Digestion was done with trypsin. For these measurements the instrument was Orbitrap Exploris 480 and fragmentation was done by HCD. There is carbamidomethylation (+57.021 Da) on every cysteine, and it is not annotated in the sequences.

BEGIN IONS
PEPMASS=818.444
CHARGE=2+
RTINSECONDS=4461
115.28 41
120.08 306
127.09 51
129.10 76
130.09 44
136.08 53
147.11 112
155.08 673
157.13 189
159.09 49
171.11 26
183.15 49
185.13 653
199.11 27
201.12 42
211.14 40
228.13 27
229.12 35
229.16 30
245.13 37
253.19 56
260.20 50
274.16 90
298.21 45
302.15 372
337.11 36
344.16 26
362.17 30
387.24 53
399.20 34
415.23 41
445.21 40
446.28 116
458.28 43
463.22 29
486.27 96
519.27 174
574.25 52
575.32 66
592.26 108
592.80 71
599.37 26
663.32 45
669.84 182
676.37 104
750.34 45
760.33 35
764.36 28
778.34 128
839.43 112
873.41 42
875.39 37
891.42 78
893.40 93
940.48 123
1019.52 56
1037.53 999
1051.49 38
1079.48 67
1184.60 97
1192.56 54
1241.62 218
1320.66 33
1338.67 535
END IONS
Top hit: IAIPGFPTYTEWLK [0.99]
Modifications: none
Molecular formula: C81H118N16O20
Calculated mass: 1634.8708 Da
Explained intensity: 84%
Cleavages seen: 12 of 13
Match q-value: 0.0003
Measured neutral mass: 1634.873 Da
Peak identities:
120.08	immonium F
127.09	int PG-28
129.10	y1-18
130.09	y1-17
136.08	immonium Y
147.11	y1
155.08	int PG
157.13	a2
159.09	immonium W
171.11	int PT-28
183.15	int IP-28
185.13	b2
199.11	int PT
211.14	int IP
245.13	int FP
260.20	y2
298.21	b3
302.15	int PGF
344.16	int PTY-18
362.17	int PTY
399.20	int PGFP
415.23	int IPGF
446.28	y3
463.22	int PTYT
519.27	y8^2
575.32	y4
592.26	int PTYTE
592.80	y9^2
663.32	int PGFPTY
669.84	y11^2
676.37	y5
778.34	int PTYTEW
839.43	y6
940.48	y7
1019.52	y8-18
1037.53	y8
1184.60	y9
1241.62	y10
1320.66	y11-18
1338.67	y11